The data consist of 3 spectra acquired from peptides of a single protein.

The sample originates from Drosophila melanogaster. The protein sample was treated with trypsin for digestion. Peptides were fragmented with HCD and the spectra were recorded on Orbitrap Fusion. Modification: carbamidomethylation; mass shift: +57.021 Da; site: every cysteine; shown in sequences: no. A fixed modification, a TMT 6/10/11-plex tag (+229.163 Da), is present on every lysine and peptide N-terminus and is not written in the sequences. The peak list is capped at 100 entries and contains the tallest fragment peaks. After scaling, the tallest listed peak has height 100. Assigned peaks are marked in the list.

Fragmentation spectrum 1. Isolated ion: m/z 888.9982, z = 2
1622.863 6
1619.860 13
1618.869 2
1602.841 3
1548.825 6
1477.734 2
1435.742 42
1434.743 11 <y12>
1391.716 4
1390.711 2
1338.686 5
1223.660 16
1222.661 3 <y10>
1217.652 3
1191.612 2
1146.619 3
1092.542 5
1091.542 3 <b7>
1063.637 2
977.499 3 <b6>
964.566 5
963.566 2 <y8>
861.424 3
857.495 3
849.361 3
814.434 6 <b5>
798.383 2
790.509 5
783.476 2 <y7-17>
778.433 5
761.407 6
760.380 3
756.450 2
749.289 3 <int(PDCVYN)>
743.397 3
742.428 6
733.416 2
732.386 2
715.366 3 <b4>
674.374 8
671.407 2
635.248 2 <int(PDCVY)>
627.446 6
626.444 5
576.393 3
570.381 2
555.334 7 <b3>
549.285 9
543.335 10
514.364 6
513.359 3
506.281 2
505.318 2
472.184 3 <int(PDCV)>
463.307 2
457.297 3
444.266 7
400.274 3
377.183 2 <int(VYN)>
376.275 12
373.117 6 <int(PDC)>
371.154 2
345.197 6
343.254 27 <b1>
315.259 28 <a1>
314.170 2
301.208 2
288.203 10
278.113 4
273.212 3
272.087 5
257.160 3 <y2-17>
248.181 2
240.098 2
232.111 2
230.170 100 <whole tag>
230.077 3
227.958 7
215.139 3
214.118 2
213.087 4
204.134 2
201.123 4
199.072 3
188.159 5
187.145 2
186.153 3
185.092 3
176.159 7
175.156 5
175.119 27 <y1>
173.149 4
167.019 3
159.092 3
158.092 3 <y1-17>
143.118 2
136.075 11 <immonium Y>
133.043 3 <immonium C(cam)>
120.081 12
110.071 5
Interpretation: LPDCVYNVVTLVR
Match confidence: very strong

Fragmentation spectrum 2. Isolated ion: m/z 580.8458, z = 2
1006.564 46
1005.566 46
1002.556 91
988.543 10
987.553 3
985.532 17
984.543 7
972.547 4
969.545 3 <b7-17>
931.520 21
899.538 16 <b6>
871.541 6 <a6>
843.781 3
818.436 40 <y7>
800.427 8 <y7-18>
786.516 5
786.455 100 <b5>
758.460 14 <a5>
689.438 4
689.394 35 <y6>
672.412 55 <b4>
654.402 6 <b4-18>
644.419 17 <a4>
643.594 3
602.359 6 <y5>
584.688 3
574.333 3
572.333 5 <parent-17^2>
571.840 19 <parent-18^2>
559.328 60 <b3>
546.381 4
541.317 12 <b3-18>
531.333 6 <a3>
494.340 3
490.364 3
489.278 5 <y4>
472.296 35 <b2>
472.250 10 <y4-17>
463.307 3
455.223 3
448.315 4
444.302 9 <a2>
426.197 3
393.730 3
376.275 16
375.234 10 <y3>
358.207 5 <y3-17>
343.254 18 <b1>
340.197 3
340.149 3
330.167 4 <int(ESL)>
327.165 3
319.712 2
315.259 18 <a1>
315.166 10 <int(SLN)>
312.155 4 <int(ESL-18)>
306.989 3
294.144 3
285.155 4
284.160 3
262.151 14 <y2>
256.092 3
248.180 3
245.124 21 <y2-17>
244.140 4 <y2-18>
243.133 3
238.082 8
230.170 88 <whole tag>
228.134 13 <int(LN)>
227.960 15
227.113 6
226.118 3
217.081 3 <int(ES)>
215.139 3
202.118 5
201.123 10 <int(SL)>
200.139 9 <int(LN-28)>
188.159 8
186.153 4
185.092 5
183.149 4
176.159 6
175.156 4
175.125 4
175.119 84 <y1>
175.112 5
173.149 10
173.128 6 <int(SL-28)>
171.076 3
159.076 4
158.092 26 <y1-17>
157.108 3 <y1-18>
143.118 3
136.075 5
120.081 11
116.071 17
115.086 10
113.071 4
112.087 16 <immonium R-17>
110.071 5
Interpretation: LESLNLSR
Match confidence: very strong

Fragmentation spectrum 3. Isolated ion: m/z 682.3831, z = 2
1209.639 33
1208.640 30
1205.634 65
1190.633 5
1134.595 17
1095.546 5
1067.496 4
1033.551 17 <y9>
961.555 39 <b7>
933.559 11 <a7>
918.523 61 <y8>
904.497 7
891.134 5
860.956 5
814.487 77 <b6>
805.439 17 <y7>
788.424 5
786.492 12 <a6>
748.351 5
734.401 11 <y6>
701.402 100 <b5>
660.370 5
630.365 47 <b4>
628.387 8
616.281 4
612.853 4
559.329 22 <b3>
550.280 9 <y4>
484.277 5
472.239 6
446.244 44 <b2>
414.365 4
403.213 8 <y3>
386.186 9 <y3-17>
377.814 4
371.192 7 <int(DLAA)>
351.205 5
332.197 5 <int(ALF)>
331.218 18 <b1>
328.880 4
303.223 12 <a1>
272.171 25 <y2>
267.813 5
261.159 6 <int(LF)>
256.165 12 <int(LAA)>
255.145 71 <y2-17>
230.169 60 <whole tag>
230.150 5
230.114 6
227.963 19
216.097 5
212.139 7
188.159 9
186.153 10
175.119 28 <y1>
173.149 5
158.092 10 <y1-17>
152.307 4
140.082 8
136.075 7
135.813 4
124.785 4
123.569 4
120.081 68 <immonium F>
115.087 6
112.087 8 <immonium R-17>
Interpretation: TDLAALFMPR
Match confidence: very strong

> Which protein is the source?
Protein flightless-1 (fliI, Q24020).

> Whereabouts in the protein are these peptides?
LPDCVYNVVTLVR (234-246), LESLNLSR (267-274), TDLAALFMPR (862-871).

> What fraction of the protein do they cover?
2% of the sequence (31 out of 1256 residues).